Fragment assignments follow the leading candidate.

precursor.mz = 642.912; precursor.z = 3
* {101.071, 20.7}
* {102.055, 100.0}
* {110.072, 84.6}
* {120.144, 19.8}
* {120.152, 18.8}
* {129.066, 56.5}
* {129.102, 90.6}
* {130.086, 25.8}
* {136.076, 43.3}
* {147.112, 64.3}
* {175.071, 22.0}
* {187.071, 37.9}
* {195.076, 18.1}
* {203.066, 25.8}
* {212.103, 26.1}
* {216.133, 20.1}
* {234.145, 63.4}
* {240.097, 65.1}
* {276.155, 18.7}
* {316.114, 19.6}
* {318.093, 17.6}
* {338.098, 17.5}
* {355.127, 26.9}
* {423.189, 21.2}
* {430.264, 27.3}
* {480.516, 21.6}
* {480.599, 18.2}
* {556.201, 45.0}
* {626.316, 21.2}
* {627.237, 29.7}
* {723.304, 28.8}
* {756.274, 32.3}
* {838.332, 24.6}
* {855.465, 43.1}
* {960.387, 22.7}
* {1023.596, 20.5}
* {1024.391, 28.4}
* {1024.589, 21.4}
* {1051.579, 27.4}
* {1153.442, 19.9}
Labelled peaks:
147.112,y1
276.155,y2
423.189,y3
212.103,y3^2+
723.304,y5
838.332,y6
1024.391,y8
1153.442,y9
129.102,y1-18
130.086,y1-17
240.097,b2-17
355.127,b3-17
556.201,b5-18
627.237,b6-18
756.274,b7-18
101.071,a1
175.071,internal DS-28
187.071,internal DA
203.066,internal DS
316.114,internal DAE
318.093,internal DSD
102.055,imm. E
110.072,imm. H
136.076,imm. Y
Assignment: QQDSDAEEGEDYHM(+15.99)EK 90%
Modifications: oxidation on M14
Calculated mass: 1925.7221 Da
Bond coverage: 7 of 15
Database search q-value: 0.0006
Organism: Drosophila melanogaster
Observed mass: 1925.714 Da
Order not shown by the fragments: Q1-E7, G9-E10, Y12-H13

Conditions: Sample from Drosophila melanogaster. Cleaved with trypsin. The fragmentation method was HCD, and the measurements were made on Q Exactive.